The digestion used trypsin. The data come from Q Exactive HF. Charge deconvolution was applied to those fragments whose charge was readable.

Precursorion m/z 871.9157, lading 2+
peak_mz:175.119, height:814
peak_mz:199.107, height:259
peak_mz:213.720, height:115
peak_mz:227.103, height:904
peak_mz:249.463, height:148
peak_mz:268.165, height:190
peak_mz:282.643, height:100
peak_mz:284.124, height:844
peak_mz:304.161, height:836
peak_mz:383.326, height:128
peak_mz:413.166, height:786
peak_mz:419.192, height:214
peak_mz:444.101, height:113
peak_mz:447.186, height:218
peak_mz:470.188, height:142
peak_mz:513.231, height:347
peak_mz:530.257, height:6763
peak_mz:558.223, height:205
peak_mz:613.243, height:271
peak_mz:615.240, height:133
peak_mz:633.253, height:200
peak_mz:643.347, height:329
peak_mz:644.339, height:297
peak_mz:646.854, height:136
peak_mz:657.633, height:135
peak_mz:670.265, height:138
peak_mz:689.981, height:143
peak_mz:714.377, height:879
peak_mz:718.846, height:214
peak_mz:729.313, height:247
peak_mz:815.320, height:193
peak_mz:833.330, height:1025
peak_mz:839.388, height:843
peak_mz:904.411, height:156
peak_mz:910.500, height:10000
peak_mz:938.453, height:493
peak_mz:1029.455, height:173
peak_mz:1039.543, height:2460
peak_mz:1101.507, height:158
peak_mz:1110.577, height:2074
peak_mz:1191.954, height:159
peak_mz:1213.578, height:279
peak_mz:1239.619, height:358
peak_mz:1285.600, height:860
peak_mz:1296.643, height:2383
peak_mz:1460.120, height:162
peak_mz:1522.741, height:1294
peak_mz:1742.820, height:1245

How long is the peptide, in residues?
Residue count: 16.

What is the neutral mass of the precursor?
The m/z less the proton mass (1.00728), all multiplied by 2, is 1741.817 Da.

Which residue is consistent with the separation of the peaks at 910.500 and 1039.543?
Observed 129.043, residue mass 129.043, matched to glutamate (E).

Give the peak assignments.
175.119 -> y1 +R; 304.161 -> y2 +E; 530.257 -> y4 +PE; 643.347 -> y5 +I; 714.377 -> y6 +A; 910.500 -> y8 +PV; 1039.543 -> y9 +E; 1110.577 -> y10 +A; 1239.619 -> y11 +E; 1296.643 -> y12 +G; 1522.741 -> y14 +PE; 447.186 -> b4; 633.253 -> b6 +GE; 833.330 -> b8 +AE; 1029.455 -> b10 +PV; 1213.578 -> b12 +AI; 513.231 -> y4-NH3; 615.240 -> b6-H2O; 815.320 -> b8-H2O; 419.192 -> a4; 1742.820 -> prec; 199.107 -> internal PE-CO; 227.103 -> internal PE; 268.165 -> internal PVA; 284.124 -> internal GPE; 413.166 -> internal PEGE; 613.243 -> internal PEGEAE

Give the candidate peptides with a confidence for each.
1. YGPEGEAEPVAIPEER (confidence 99%)

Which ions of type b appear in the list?
b4, b6, b8, b10 and b12.